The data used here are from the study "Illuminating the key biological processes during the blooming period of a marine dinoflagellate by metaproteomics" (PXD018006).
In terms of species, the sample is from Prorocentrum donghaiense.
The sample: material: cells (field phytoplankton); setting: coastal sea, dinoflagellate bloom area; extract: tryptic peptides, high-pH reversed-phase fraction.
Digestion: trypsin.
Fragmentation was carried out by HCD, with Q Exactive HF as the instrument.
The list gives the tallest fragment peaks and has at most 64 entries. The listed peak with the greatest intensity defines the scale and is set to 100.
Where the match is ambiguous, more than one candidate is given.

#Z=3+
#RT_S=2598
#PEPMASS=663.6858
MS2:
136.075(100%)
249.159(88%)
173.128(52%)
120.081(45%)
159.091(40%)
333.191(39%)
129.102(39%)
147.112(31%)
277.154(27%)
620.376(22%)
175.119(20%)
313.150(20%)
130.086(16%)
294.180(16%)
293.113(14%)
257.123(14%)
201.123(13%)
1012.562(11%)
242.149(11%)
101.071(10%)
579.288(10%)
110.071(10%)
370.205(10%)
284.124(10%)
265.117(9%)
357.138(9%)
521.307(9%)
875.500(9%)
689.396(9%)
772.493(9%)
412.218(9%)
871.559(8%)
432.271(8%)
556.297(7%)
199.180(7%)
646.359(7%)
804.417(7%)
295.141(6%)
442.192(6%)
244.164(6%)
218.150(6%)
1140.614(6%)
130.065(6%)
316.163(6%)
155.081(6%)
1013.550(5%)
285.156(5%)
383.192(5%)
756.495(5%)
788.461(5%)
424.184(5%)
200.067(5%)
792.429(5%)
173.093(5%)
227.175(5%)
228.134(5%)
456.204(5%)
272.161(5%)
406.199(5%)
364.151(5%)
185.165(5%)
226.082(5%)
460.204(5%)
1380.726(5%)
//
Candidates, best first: {"IYEATSAIQHSVGSIVWK": "99%"}
Modified residues: none
Monoisotopic mass: 1988.0367 Da
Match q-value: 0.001
Protein: SH3 domain-containing protein (PCOR1329_LOCUS29035, A0ABN9SEA9)
Observed mass: 1988.036 Da
Stretches of unproven order: I1-Y2, A4-I8, G13-V16
Assignments:
147.112 y1
333.191 y2
689.396 y6
788.461 y7
875.500 y8
1012.562 y9
1140.614 y10
792.429 y15^2
277.154 b2
406.199 b3
129.102 y1-18
130.086 y1-17
316.163 y2-17
249.159 a2
155.081 internal-AT-18
173.093 internal-AT
173.128 internal-SI-28
201.123 internal-SI
242.149 internal-IQ
265.117 internal-YE-28
272.161 internal-SAI
293.113 internal-YE
364.151 internal-YEA
101.071 imm(Q)
110.071 imm(H)
136.075 imm(Y)
159.091 imm(W)